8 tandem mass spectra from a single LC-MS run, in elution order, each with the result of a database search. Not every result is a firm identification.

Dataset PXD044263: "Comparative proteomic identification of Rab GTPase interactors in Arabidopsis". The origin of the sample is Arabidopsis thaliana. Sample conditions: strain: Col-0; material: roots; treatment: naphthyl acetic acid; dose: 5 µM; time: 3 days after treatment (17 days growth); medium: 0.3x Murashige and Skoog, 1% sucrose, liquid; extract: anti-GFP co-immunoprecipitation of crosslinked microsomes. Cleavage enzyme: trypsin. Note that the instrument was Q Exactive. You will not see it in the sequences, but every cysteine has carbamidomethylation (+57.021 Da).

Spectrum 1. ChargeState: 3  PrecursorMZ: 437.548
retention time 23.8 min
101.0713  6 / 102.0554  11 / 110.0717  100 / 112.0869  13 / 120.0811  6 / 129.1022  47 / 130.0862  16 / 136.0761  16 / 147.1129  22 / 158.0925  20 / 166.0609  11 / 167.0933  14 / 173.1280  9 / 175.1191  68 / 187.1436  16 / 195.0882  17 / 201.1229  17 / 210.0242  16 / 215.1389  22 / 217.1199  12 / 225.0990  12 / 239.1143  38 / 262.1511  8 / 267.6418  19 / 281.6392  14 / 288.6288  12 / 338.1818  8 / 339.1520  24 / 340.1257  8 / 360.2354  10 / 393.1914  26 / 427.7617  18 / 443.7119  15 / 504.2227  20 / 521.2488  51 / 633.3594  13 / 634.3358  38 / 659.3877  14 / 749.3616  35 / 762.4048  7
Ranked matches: {"THVSHDIQMSR": "99%"}
PTMs: none
Neutral mass: 1309.622 Da
Ions assigned: 101.0713 -> imm Q; 110.0717 -> imm H; 112.0869 -> imm R-NH3; 158.0925 -> y1-NH3; 175.1191 -> y1; 225.0990 -> SH internal; 239.1143 -> b2; 262.1511 -> y2; 281.6392 -> b5^2; 338.1818 -> b3; 339.1520 -> b6^2; 340.1257 -> SHD internal; 393.1914 -> y3; 443.7119 -> y7^2; 504.2227 -> y4-NH3; 521.2488 -> y4; 634.3358 -> y5; 749.3616 -> y6

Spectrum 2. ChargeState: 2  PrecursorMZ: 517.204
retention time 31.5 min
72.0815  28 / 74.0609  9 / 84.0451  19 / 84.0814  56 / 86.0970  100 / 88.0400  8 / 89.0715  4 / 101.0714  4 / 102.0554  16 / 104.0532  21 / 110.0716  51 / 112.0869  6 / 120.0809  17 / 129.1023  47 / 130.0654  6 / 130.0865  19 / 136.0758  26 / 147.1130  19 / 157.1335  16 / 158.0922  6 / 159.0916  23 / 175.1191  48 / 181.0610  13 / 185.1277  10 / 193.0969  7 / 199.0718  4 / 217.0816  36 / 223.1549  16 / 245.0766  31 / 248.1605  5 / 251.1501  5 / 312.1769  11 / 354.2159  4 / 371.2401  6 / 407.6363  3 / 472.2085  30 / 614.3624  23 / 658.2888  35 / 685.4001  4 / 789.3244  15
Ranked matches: {"DEMWCHR": "99%"}
PTMs: only the fixed ones
Neutral mass: 1032.393 Da
Ions assigned: 84.0451 -> imm E-H2O; 88.0400 -> a1; 102.0554 -> imm E; 104.0532 -> imm M; 110.0716 -> imm H; 112.0869 -> imm R-NH3; 158.0922 -> y1-NH3; 159.0916 -> imm W; 175.1191 -> y1; 217.0816 -> a2; 245.0766 -> b2; 312.1769 -> y2; 472.2085 -> y3; 658.2888 -> y4; 789.3244 -> y5

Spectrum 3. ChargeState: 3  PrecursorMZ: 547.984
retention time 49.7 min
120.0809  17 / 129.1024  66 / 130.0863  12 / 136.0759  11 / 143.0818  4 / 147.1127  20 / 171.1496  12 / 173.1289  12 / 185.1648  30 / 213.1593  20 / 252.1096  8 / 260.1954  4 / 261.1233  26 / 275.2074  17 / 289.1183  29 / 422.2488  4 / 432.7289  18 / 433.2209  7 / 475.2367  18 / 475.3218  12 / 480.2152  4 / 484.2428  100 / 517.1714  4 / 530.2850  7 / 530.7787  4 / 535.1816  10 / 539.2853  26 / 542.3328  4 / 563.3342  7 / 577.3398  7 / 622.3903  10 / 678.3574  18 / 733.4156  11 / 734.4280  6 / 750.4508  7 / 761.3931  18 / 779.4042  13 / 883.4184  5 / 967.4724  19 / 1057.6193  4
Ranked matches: {"VVNHLDTIQFSIKK": "99%"}
PTMs: none
Neutral mass: 1640.930 Da
Ions assigned: 120.0809 -> imm F; 129.1024 -> y1-H2O; 130.0863 -> y1-NH3; 147.1127 -> y1; 171.1496 -> a2; 275.2074 -> y2; 433.2209 -> b4-NH3; 475.3218 -> y4; 563.3342 -> b5; 622.3903 -> y5; 678.3574 -> b6; 750.4508 -> y6; 761.3931 -> b7-H2O; 779.4042 -> b7

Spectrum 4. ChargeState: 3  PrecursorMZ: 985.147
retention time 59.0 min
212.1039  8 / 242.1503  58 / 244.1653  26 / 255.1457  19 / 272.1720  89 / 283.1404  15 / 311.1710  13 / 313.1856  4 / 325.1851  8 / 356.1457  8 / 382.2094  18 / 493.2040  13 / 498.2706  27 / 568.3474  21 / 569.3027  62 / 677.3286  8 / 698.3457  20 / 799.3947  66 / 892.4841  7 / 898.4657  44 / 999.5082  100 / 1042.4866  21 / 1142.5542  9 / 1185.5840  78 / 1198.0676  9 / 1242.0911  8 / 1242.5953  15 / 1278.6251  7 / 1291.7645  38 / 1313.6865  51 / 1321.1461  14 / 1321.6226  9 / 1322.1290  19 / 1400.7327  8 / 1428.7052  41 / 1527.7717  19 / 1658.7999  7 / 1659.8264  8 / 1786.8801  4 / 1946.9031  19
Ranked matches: {"VAAASAAQSLHCQMVDKWTVTEAPEPR": "99%"}
PTMs: only the fixed ones
Neutral mass: 2952.419 Da
Ions assigned: 242.1503 -> b3; 255.1457 -> y2-NH3; 272.1720 -> y2; 313.1856 -> b4; 382.2094 -> b5-H2O; 498.2706 -> y4; 569.3027 -> y5; 698.3457 -> y6; 799.3947 -> y7; 898.4657 -> y8; 999.5082 -> y9; 1042.4866 -> y17^2; 1142.5542 -> y19^2; 1185.5840 -> y10; 1198.0676 -> y20-NH3^2; 1242.0911 -> y21^2; 1242.5953 -> y21^2 iso1; 1313.6865 -> y11; 1321.1461 -> y23^2; 1428.7052 -> y12; 1527.7717 -> y13; 1658.7999 -> y14; 1786.8801 -> y15; 1946.9031 -> y16

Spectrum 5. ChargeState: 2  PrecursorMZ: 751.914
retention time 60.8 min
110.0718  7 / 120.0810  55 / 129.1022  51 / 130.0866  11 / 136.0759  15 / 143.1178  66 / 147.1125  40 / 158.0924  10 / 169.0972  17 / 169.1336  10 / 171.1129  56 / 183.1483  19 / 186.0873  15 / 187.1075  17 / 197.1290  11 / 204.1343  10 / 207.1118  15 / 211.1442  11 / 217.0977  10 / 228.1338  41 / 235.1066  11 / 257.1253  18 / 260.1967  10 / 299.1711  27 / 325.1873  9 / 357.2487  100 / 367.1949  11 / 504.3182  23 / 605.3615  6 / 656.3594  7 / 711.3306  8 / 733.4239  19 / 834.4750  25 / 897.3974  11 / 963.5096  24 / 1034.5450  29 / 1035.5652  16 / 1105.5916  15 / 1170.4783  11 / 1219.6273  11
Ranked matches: {"AVINAAETGATFPLK": "99%"}
PTMs: none
Neutral mass: 1501.813 Da
Ions assigned: 120.0810 -> imm F; 129.1022 -> y1-H2O; 130.0866 -> y1-NH3; 143.1178 -> a2; 147.1125 -> y1; 158.0924 -> NA-CO internal; 171.1129 -> b2; 183.1483 -> PL-CO internal; 186.0873 -> NA internal; 211.1442 -> PL internal; 228.1338 -> IN internal; 257.1253 -> NAA internal; 260.1967 -> y2; 299.1711 -> INA internal; 357.2487 -> y3; 504.3182 -> y4; 605.3615 -> y5; 733.4239 -> y7; 834.4750 -> y8; 963.5096 -> y9; 1034.5450 -> y10; 1105.5916 -> y11; 1219.6273 -> y12

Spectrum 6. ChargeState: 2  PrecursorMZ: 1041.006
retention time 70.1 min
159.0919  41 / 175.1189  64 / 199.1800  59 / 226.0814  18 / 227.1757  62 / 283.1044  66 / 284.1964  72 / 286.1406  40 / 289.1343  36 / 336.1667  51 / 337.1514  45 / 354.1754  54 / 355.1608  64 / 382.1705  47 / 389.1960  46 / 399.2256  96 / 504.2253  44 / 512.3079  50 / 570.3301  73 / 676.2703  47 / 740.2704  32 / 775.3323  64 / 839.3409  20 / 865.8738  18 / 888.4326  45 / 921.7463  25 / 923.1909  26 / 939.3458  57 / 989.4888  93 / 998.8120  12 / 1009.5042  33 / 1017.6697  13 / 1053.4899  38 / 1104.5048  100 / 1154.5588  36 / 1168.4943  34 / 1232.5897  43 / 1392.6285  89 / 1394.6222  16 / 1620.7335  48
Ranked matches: {"ILGLDICKDTIVGDDM(ox)MR": "70%", "ILGLDICKDTIVGDDMM(ox)R": "30%"}
Neutral mass: 2079.997 Da
Ions assigned for the first candidate: 175.1189 -> y1; 199.1800 -> a2; 227.1757 -> b2; 284.1964 -> b3; 286.1406 -> GLD internal; 289.1343 -> y2-NH3; 389.1960 -> y3-CH4SO; 399.2256 -> LGLD internal; 504.2253 -> y4-CH4SO; 512.3079 -> b5; 676.2703 -> y6-CH4SO; 740.2704 -> y6; 839.3409 -> y7; 888.4326 -> b16^2; 1104.5048 -> y10-CH4SO; 1168.4943 -> y10; 1232.5897 -> y11-CH4SO; 1392.6285 -> y12-CH4SO; 1620.7335 -> y14-CH4SO

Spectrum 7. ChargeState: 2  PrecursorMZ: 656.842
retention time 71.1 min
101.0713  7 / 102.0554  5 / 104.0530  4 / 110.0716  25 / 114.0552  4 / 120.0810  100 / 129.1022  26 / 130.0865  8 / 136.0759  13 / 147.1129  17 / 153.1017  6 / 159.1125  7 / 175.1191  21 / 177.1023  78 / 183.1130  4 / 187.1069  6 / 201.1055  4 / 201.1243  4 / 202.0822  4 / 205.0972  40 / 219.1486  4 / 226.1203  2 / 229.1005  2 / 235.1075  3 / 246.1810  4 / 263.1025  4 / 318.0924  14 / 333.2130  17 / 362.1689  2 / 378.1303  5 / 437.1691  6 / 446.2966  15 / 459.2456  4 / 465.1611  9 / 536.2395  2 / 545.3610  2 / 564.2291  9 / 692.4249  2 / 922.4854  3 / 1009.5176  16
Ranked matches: {"GFVSDDFVLSVK": "99%"}
PTMs: none
Neutral mass: 1311.669 Da
Ions assigned: 120.0810 -> imm F; 129.1022 -> y1-H2O; 130.0865 -> y1-NH3; 147.1129 -> y1; 159.1125 -> VS-CO internal; 177.1023 -> a2; 183.1130 -> LS-H2O internal; 187.1069 -> VS internal; 201.1243 -> LS internal; 205.0972 -> b2; 235.1075 -> DF-CO internal; 246.1810 -> y2; 263.1025 -> DF internal; 318.0924 -> SDD internal; 333.2130 -> y3; 362.1689 -> DFV internal; 378.1303 -> DDF internal; 446.2966 -> y4; 465.1611 -> SDDF internal; 545.3610 -> y5; 922.4854 -> y8; 1009.5176 -> y9

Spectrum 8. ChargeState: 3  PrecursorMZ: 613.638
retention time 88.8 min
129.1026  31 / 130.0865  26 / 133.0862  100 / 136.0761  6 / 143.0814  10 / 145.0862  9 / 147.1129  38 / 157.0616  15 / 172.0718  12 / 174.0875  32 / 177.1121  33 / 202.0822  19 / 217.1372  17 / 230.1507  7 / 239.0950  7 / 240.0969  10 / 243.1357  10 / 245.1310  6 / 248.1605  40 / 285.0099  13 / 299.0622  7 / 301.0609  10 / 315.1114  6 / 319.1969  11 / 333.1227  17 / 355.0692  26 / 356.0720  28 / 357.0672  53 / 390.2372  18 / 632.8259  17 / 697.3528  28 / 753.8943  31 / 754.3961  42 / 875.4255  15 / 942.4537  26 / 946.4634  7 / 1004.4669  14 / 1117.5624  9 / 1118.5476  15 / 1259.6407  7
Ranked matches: {"NSMLEAIEREFEAATK": "99%"}
PTMs: none
Neutral mass: 1837.892 Da
Ions assigned: 129.1026 -> y1-H2O; 130.0865 -> y1-NH3; 147.1129 -> y1; 174.0875 -> a2; 202.0822 -> b2; 230.1507 -> y2-H2O; 248.1605 -> y2; 315.1114 -> b3-H2O; 319.1969 -> y3; 333.1227 -> b3; 390.2372 -> y4; 632.8259 -> y11^2; 697.3528 -> y12^2; 753.8943 -> y13^2; 754.3961 -> y13^2 iso1